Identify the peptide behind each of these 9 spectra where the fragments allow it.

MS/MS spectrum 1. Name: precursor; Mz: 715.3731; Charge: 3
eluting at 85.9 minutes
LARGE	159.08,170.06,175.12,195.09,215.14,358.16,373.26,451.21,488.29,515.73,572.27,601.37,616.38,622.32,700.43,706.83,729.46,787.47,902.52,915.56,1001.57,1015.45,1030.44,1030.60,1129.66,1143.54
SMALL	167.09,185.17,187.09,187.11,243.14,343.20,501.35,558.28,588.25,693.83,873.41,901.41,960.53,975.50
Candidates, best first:
1. GHYTEGAE(cam)LVDSVLDVVRK (60%)
2. GHYTE(cam)GAELVDSVLDVVRK (10%)
These differ only in where the modification sits.
Peak labels for the leading candidate: 167.09 a2 | 195.09 b2 | 358.16 b3 | 501.35 y4 | 588.25 b5 | 616.38 y5 | 729.46 y6 | 915.56 y8 | 975.50 y17 2+ | 1015.45 b9 | 1030.60 y9 | 1129.66 y10

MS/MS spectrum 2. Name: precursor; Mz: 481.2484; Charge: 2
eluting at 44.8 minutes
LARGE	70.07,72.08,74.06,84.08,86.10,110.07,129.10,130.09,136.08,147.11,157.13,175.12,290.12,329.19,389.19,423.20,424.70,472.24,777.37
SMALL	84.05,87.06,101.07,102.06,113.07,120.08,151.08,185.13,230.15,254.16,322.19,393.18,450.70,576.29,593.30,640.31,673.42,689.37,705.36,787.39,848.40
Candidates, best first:
1. LAHEVGWK plus a sodium ion in place of a proton (+21.982 Da), site not determined (90%)
Peak labels: 72.08 immonium V | 84.08 immonium K-NH3 | 86.10 immonium L/I | 110.07 immonium H | 129.10 y1-H2O | 130.09 y1-NH3 | 147.11 y1 | 157.13 a2 | 185.13 b2 | 322.19 b3 | 389.19 y6 2+ | 424.70 y7 2+ | 640.31 y5 | 777.37 y6 | 848.40 y7

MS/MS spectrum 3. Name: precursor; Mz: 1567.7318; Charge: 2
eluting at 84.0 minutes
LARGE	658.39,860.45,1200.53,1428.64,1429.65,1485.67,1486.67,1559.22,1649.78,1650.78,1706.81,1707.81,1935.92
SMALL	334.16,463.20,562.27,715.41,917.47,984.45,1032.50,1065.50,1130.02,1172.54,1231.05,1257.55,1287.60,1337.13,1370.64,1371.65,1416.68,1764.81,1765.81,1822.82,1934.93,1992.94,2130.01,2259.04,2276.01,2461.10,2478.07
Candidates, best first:
1. FWEVISDEH(cam)GIDPSGNYVGDSDLQLER (20%)
2. FWEVISDE(cam)HGIDPSGNYVGDSDLQLER (10%)
3. FWEVISD(cam)EHGIDPSGNYVGDSDLQLER (5%)
These differ only in where the modification sits.
Peak labels for the leading candidate: 334.16 b2 | 463.20 b3 | 562.27 b4 | 658.39 y5 | 860.45 y7 | 1032.50 y9 | 1172.54 a9 | 1200.53 b9 | 1257.55 b10 | 1370.64 b11 | 1371.65 b11 13C | 1485.67 b12 | 1486.67 b12 13C | 1559.22 precursor-NH3 2+ | 1649.78 y15 | 1650.78 y15 13C | 1764.81 y16 | 1765.81 y16 13C

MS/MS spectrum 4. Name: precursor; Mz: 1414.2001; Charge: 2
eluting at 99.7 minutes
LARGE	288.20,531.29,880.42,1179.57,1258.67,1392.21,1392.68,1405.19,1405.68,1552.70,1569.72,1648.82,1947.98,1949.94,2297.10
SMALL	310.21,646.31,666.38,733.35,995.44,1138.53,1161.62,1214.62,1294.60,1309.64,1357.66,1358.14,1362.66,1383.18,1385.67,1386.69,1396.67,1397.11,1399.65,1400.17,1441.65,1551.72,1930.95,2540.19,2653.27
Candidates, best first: none found

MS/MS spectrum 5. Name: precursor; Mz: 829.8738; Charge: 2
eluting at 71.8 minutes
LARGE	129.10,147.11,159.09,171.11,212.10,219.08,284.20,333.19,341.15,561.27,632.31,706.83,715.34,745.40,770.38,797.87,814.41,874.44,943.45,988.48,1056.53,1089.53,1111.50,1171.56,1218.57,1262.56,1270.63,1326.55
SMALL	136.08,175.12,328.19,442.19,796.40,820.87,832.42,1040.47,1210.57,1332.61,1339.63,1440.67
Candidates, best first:
1. M(ox)ATEVAADALGEEWK and a sodium ion in place of a proton (+21.982 Da), position not fixed by the fragments (90%)
Peak labels: 129.10 y1-H2O | 147.11 y1 | 159.09 immonium W | 219.08 b2 | 333.19 y2 | 797.87 precursor-CH4SO 2+ | 814.41 y7-H2O | 820.87 precursor-H2O 2+ | 832.42 y7 | 1040.47 y9 | 1111.50 y10 | 1210.57 y11 | 1262.56 b13-CH4SO | 1326.55 b13 | 1339.63 y12 | 1440.67 y13

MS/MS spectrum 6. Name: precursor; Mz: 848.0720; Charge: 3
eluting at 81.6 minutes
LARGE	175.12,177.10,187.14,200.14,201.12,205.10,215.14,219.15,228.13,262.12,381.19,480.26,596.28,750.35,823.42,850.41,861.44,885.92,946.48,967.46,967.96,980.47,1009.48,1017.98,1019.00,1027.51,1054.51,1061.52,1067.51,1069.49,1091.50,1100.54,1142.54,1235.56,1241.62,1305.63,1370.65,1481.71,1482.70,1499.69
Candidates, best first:
1. GFGFVTYATVEEVDAAM(diox)NARPHK (85%)
Precursor error: -0.6 ppm
Intensity explained: 50%
Order taken from the database: G1-F2, T9-V10, A15-K23
Peak labels: 177.10 a2 | 201.12 int. VT | 205.10 b2 | 262.12 b3 | 750.35 y13 2+ | 850.41 y15 2+ | 885.92 y16 2+ | 967.46 y17 2+ | 967.96 y17 2+ 13C | 1009.48 y18-NH3 2+ | 1017.98 y18 2+ | 1027.51 y9 | 1067.51 y19 2+ | 1142.54 y10 | 1241.62 y11 | 1370.65 y12 | 1499.69 y13

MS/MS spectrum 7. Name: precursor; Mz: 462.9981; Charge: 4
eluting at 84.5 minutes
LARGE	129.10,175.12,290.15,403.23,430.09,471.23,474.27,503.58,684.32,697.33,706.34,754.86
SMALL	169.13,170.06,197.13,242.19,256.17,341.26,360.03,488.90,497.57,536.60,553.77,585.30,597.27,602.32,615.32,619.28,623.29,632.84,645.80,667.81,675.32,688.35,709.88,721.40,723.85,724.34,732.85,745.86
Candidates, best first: unidentified

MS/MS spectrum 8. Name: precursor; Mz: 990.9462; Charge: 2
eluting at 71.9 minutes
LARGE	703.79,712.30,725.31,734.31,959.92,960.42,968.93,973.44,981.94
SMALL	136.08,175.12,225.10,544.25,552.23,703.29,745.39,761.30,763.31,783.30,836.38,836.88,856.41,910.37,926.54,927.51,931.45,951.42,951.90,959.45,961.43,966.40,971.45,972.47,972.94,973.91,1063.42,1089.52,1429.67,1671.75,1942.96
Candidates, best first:
1. VWLDPNETNEIANANSR + a potassium ion in place of a proton (+37.956 Da) (site open) (40%)
Peak labels: 175.12 y1 | 544.25 y5-NH3 | 552.23 b4 | 745.39 y7 | 763.31 b6 | 783.30 y14-NH3 2+ | 856.41 y8-H2O | 971.45 y9-NH3 | 981.94 precursor-H2O 2+ | 1089.52 y10 | 1429.67 y13

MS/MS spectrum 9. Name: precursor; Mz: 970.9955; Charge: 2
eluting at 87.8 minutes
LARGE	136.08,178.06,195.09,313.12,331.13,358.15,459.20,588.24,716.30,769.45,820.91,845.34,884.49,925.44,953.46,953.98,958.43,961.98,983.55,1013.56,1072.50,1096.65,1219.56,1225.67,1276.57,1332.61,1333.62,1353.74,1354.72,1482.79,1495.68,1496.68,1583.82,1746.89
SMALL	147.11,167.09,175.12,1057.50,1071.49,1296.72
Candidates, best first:
1. GHYTEGAELVDSVLD(-h2o)VVR (55%)
2. GHYTEGAELVDS(-h2o)VLDVVR (30%)
These differ only in where the modification sits.
Peak labels for the leading candidate: 136.08 immonium Y | 167.09 a2 | 175.12 y1 | 195.09 b2 | 358.15 b3 | 459.20 b4 | 588.24 b5 | 716.30 b7 | 769.45 y7 | 845.34 b8 | 884.49 y8 | 958.43 b9 | 961.98 precursor-H2O 2+ | 983.55 y9 | 1057.50 b10 | 1096.65 y10 | 1225.67 y11 | 1296.72 y12 | 1353.74 y13 | 1482.79 y14 | 1583.82 y15 | 1746.89 y16

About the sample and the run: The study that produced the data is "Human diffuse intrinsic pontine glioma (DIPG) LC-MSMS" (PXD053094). Sampled organism(s): Homo sapiens. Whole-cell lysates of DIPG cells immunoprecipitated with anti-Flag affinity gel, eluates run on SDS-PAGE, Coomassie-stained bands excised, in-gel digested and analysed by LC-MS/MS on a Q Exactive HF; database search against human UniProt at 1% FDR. Conditions of this sample: material: anti-Flag immunoprecipitate from whole-cell lysate; extract: Flag affinity pull-down, SDS-PAGE gel bands. The proteins were cleaved with trypsin. Mass spectrometer Q Exactive HF, fragmentation HCD.